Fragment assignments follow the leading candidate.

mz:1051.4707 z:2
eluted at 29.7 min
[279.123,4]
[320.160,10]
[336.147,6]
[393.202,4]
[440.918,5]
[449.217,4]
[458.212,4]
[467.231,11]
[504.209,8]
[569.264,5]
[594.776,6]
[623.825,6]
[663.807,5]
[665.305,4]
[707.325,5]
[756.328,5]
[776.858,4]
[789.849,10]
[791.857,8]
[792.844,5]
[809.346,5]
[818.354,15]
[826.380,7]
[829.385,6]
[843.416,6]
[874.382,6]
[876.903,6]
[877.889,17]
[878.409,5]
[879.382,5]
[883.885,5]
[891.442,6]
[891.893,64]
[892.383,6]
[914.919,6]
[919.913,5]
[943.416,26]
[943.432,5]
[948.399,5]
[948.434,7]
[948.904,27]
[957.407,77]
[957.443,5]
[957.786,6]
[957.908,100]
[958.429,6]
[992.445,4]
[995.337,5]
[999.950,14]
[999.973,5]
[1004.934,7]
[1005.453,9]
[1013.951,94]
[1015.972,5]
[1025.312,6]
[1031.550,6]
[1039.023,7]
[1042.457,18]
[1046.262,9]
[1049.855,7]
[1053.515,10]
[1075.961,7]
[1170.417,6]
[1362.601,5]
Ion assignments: y3 +MLG 320.16 | y4 +F 467.23 | b5 504.21 | b8 +KGH 826.38 | b11^2 +FQS 594.78 | b13 +SS 1362.60 | b15^2 +SE 789.85 | b16^2 +G 818.35 | b17^2 +F 891.89 | b18^2 +M 957.41 | b19^2 +L 1013.95 | y17-18^2 876.90 | b8-17 809.35 | b18-18^2 948.40 | b18-17^2 948.90 | b19-18^2 1004.93 | b19-17^2 1005.45 | precursor-18^2 1042.46 | b18^2+i 957.91
Likeliest peptide: [-17.0265]-QYGATKGHFQSSSSEGFMLG 0.90
Chemical formula: C92H132N24O31S; Calculated mass: 2100.9211 Da; Share of listed intensity explained: 62%; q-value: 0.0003; Measured neutral mass: 2100.927 Da

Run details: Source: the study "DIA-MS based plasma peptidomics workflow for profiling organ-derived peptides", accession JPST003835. Sample: Mus musculus. Proteolytic digestion was not part of the sample preparation. Measured on timsTOF HT.